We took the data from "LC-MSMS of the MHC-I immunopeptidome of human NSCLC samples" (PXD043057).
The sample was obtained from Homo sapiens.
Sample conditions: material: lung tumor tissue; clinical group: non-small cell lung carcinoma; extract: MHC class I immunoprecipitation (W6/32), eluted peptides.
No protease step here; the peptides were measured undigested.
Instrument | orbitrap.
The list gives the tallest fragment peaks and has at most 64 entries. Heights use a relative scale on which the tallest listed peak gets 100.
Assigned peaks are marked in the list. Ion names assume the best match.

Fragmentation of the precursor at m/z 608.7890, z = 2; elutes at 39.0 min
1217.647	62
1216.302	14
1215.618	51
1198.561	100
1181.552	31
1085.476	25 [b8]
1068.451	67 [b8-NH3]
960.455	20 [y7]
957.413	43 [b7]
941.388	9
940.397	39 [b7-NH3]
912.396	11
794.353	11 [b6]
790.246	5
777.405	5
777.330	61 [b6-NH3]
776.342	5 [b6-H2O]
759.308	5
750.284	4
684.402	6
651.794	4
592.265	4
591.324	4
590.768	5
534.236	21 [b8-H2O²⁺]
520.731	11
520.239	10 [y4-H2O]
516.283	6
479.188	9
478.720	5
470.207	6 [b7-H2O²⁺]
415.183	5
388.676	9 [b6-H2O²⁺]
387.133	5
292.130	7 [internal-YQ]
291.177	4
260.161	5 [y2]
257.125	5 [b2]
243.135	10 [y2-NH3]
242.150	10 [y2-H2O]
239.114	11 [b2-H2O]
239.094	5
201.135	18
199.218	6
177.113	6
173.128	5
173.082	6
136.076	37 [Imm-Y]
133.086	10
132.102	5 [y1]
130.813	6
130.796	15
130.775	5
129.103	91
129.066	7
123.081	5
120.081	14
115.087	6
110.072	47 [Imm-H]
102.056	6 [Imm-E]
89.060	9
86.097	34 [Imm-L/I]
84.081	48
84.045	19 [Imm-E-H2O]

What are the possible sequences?
QQHREDYQL
Confidence: 98%

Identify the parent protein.
E3 ubiquitin-protein ligase RNF213 (RNF213, Q63HN8), residues 1918 to 1926.